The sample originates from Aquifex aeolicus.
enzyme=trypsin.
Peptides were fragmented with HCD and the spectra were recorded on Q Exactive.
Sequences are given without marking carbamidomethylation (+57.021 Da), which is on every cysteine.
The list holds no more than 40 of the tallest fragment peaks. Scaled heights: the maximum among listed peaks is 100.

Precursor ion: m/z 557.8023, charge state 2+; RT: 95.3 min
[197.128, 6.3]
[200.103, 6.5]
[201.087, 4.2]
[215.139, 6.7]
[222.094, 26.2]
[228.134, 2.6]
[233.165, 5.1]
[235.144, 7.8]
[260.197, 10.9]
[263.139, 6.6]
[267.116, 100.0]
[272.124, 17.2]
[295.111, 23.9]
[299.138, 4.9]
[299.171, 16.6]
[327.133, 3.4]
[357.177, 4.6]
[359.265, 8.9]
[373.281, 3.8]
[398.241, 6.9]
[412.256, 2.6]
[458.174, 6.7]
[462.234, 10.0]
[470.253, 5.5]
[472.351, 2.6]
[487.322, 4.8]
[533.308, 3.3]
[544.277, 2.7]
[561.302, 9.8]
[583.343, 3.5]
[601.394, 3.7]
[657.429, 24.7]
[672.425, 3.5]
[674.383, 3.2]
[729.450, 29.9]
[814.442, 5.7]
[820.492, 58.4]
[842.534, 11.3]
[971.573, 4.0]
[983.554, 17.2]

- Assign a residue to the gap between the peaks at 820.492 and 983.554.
  The two peaks differ by 163.062; this matches tyrosine (Y), residue mass 163.063.

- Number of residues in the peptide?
  Its length is 9 residues.

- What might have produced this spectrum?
    MYYVAQVIK: almost certain, 99%

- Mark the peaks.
  int(AQ): 200.103
int(QV): 228.134
int(YV-CO): 235.144
y2: 260.197
int(YV): 263.139
a2: 267.116
b2: 295.111
int(YY-CO): 299.138
int(VAQ): 299.171
int(YY): 327.133
y3: 359.265
int(VAQV): 398.241
int(AQVI): 412.256
b3: 458.174
int(YVAQ): 462.234
y4: 487.322
y6: 657.429
y7: 820.492
y8: 983.554
Looks chimeric with: AAEIGAEVLIK (2+), giving b3 272.124, y3 373.281, y4 472.351, y5 601.394, y6 672.425, y7 729.450, y8 842.534, y9 971.573